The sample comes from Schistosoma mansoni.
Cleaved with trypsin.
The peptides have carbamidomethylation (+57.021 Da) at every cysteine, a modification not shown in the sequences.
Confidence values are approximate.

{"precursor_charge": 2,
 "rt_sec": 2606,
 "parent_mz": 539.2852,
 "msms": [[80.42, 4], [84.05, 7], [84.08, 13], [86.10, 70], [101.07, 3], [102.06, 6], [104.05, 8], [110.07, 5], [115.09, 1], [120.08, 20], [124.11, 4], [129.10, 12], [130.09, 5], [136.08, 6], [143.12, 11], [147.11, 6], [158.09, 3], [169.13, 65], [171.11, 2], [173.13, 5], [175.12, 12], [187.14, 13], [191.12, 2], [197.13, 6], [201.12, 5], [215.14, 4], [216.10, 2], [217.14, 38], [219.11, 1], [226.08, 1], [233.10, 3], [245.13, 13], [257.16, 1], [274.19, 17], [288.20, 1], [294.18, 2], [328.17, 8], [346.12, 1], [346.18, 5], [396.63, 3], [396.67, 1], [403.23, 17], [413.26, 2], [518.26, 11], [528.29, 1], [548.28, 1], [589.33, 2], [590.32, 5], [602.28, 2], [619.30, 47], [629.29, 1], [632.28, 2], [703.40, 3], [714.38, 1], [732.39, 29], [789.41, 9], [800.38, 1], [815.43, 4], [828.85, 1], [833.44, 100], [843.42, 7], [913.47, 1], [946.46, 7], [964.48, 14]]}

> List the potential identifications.
LMTLTDEVR
Estimated confidence: secure, 99%

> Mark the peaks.
175.12 is y1 +R; 274.19 is y2 +V; 403.23 is y3 +E; 518.26 is y4 +D; 619.30 is y5 +T; 732.39 is y6 +L; 833.44 is y7 +T; 964.48 is y8 +M; 245.13 is b2 +LM; 346.18 is b3 +T; 158.09 is y1-17; 257.16 is y2-17; 602.28 is y5-17; 714.38 is y6-18; 815.43 is y7-18; 946.46 is y8-18; 328.17 is b3-18; 217.14 is a2; 187.14 is internal-TL-28; 197.13 is internal-TL-18; 215.14 is internal-TL; 233.10 is internal-MT; 346.12 is internal-TDE; 84.05 is immonium E-18; 86.10 is immonium L/I; 102.06 is immonium E; 104.05 is immonium M

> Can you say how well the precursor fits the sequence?
+2.1 ppm, based on a calculated m/z of 539.2841.

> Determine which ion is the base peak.
m/z 833.44 is assigned as y7, that is, the last 7 residues (TLTDEVR), charge 1+.

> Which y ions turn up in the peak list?
y1, y2, y3, y4, y5, y6, y7 and y8.